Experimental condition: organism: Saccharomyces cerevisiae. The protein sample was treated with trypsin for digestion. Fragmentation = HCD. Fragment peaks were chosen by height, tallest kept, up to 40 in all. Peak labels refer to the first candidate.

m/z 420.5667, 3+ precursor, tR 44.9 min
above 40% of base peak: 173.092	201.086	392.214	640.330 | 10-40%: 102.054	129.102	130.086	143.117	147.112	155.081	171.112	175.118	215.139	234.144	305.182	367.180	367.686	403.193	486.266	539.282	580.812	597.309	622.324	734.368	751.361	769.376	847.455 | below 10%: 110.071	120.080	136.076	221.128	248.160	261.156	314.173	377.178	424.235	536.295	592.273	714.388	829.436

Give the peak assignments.
147.112 y1 +K
261.156 y2 +N
597.309 y5 +HQA
734.368 y6 +H
367.686 y6 2+
847.455 y7 +L
424.235 y7 2+
580.812 y10 2+ +AEI
171.112 b2 +VA
129.102 y1-H2O
130.086 y1-NH3
536.295 y9-H2O 2+
143.117 a2
314.173 internal-AEI
102.054 imm(E)
110.071 imm(H)

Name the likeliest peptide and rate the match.
VAEILHHQANK (prob. 99%)
Likely interfering peptide: AETFSGTK, 2+, precursor 420.71. Ions: b2 201.086, y2 248.160, y3 305.182, y4 392.214, y5 539.282, y6 640.330, y7 769.376